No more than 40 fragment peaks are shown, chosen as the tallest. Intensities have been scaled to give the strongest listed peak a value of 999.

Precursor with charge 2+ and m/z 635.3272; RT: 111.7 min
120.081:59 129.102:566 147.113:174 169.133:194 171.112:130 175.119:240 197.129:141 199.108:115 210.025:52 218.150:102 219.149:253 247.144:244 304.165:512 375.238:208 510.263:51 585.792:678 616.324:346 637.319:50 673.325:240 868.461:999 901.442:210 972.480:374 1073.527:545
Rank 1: VPTADIYYATR
Match probability: 0.70
Next best: VPTADLYYATR - 0.30
Mass alone cannot separate the I and L versions.
Neutral mass: 1268.640 Da
Assignments (first sequence): y10^2 = 585.79; y9 = 1073.53; y8 = 972.48; y1 = 175.12; y5 = 673.33; y7 = 901.44; a2 = 169.13; b2 = 197.13; int(PT-CO) = 171.11; int(PT) = 199.11; y4 = 510.26

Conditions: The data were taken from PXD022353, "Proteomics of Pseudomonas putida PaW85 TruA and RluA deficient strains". The sample derives from Pseudomonas putida KT2440. Experimental condition: strain: PaW85 (KT2440 isogenic); material: whole cells; genotype: truA deletion; medium: M9 glucose + casamino acids; time: mid-log phase. Proteolysis was carried out with trypsin. The spectra were recorded on LTQ Orbitrap XL.